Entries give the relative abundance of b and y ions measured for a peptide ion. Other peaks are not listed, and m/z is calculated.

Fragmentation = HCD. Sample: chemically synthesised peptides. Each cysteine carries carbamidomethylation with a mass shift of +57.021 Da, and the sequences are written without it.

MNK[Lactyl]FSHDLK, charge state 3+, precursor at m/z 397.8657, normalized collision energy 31
147.113;69.2 "y1"
223.607;0.2 "b3²⁺"
246.091;11.9 "b2"
256.645;3.3 "y4²⁺"
260.197;100.0 "y2"
300.161;10.9 "y5²⁺"
373.695;10.1 "y6²⁺"
375.224;20.4 "y3"
409.187;2.0 "b6²⁺"
446.207;11.6 "b3"
466.700;12.5 "b7²⁺"
473.753;43.3 "y7²⁺"
512.283;14.5 "y4"
530.775;49.8 "y8²⁺"
599.315;38.6 "y5"
680.307;1.4 "b5"
746.383;59.6 "y6"
817.366;0.3 "b6"
946.499;3.0 "y7"

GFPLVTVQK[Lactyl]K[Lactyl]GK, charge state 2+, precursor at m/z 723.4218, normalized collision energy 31
147.113;49.8 "y1"
204.134;21.1 "y2"
205.097;22.7 "b2"
302.150;22.6 "b3"
404.250;24.0 "y3"
415.234;23.1 "b4"
514.302;12.6 "b5"
516.308;2.3 "y8²⁺"
604.366;18.8 "y4"
621.377;32.7 "y10²⁺"
650.369;1.8 "b11²⁺"
714.419;8.8 "b7"
732.425;30.1 "y5"
831.493;22.7 "y6"
932.541;100.0 "y7"
1031.609;67.3 "y8"
1144.694;5.0 "y9"
1241.746;7.5 "y10"

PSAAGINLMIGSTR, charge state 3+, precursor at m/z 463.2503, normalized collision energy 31
175.119;38.9 "y1"
185.092;5.6 "b2"
256.129;11.3 "b3"
327.166;3.3 "b4"
332.676;2.6 "y6²⁺"
363.199;14.6 "y3"
384.188;23.9 "b5"
389.218;2.7 "y7²⁺"
420.220;100.0 "y4"
497.272;12.5 "b6"
533.304;93.8 "y5"
611.315;74.7 "b7"
664.345;24.2 "y6"
724.399;16.5 "b8"
777.429;4.7 "y7"
855.439;6.4 "b9"
891.472;3.6 "y8"
1061.577;1.0 "y10"

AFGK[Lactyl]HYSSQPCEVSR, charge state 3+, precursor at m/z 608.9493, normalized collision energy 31
175.119;63.4 "y1"
219.113;100.0 "b2"
262.151;49.1 "y2"
276.134;7.5 "b3"
325.650;2.4 "y5²⁺"
361.219;66.2 "y3"
432.206;52.4 "b7²⁺"
475.722;4.1 "b8²⁺"
481.722;13.6 "y8²⁺"
490.262;97.2 "y4"
539.751;4.8 "b9²⁺"
606.769;16.8 "y10²⁺"
613.309;28.1 "b5"
776.373;27.8 "b6"
803.868;6.0 "y13²⁺"
825.865;6.8 "b14²⁺"
863.405;37.2 "b7"
875.404;9.6 "y7"
950.437;53.2 "b8"
962.436;1.7 "y8"
1078.495;35.1 "b9"
1212.531;1.6 "y10"

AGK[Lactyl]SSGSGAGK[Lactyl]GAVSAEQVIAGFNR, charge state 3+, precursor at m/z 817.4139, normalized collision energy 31
129.066;8.5 "b2"
175.119;13.7 "y1"
289.162;19.0 "y2"
324.153;0.6 "b7²⁺"
329.182;52.1 "b3"
339.190;2.3 "y6²⁺"
388.183;2.1 "b9²⁺"
416.214;15.5 "b4"
436.230;11.9 "y3"
452.754;0.1 "y8²⁺"
493.252;91.3 "y4"
503.246;9.9 "b5"
516.751;5.7 "b11²⁺"
545.262;14.3 "b12²⁺"
560.267;3.4 "b6"
564.289;98.9 "y5"
580.781;13.4 "b13²⁺"
630.315;5.6 "b14²⁺"
647.299;9.6 "b7"
673.831;1.6 "b15²⁺"
677.373;100.0 "y6"
681.362;2.8 "y13²⁺"
704.321;8.1 "b8"
709.350;2.6 "b16²⁺"
773.871;2.8 "b17²⁺"
775.358;10.6 "b9"
776.441;45.9 "y7"
809.931;0.7 "y15²⁺"
832.380;6.8 "b10"
837.900;1.6 "b18²⁺"
887.434;8.6 "b19²⁺"
904.500;36.0 "y8"
943.976;1.1 "b20²⁺"
979.495;2.1 "b21²⁺"
1018.014;3.2 "y21²⁺"
1032.496;11.7 "b11"
1033.542;35.5 "y9"
1061.530;0.7 "y22²⁺"
1089.517;6.5 "b12"
1104.580;27.4 "y10"
1160.554;17.5 "b13"
1191.612;55.8 "y11"
1259.623;19.4 "b14"
1290.680;13.3 "y12"
1346.655;3.7 "b15"
1361.717;2.0 "y13"
1417.692;1.4 "b16"
1418.739;9.4 "y14"
1546.734;1.3 "b17"
1674.793;0.5 "b18"
1886.945;0.2 "b20"

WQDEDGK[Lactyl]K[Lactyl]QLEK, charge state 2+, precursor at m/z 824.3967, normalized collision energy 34
147.113;34.8 "y1"
276.155;27.1 "y2"
315.145;26.5 "b2"
389.239;31.2 "y3"
430.172;12.4 "b3"
517.298;32.2 "y4"
717.414;66.4 "y5"
917.530;14.3 "y6"
974.552;67.5 "y7"
1089.579;33.7 "y8"
1218.621;17.7 "y9"
1333.648;100.0 "y10"

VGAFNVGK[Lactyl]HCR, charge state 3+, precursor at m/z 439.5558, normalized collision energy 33
157.097;82.9 "b2"
175.119;100.0 "y1"
228.134;23.0 "b3"
365.177;15.0 "y5²⁺"
489.246;14.1 "b5"
588.314;5.8 "b6"
609.296;11.6 "y10²⁺"
729.346;60.7 "y5"

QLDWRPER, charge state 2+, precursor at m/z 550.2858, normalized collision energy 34
175.119;31.4 "y1"
242.150;2.5 "b2"
357.177;2.8 "b3"
372.201;100.0 "y5²⁺"
401.214;17.9 "y3"
429.714;2.8 "y6²⁺"
486.257;2.0 "y7²⁺"
557.315;0.9 "y4"
699.357;2.9 "b5"
743.395;2.6 "y5"
858.422;3.0 "y6"
925.453;6.8 "b7"

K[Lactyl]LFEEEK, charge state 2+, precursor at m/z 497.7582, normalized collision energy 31
147.113;100.0 "y1"
276.155;30.5 "y2"
295.663;14.2 "b4²⁺"
314.207;36.7 "b2"
360.184;0.7 "b5²⁺"
405.198;17.5 "y3"
461.276;12.3 "b3"
534.241;18.5 "y4"
590.318;16.3 "b4"
681.309;92.1 "y5"
719.361;9.9 "b5"
794.393;33.9 "y6"
848.404;3.6 "b6"

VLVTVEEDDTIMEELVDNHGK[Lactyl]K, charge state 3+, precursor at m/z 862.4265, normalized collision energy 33
147.113;10.8 "y1"
213.160;100.0 "b2"
312.228;14.0 "b3"
347.229;5.5 "y2"
404.250;18.9 "y3"
413.276;8.5 "b4"
541.309;13.5 "y4"
655.352;23.1 "y5"
686.332;6.4 "y11²⁺"
742.874;3.6 "y12²⁺"
770.379;28.2 "y6"
793.398;3.1 "y13²⁺"
850.912;3.8 "y14²⁺"
869.448;22.4 "y7"
908.425;7.2 "y15²⁺"
972.946;5.3 "y16²⁺"
982.532;28.4 "y8"
1037.468;10.9 "y17²⁺"
1087.002;7.8 "y18²⁺"
1111.574;23.2 "y9"
1137.526;8.2 "y19²⁺"
1187.060;3.6 "y20²⁺"
1214.615;2.9 "b11"
1240.617;30.9 "y10"
1371.657;54.5 "y11"
1484.741;14.8 "y12"
1585.789;7.4 "y13"
1815.843;3.6 "y15"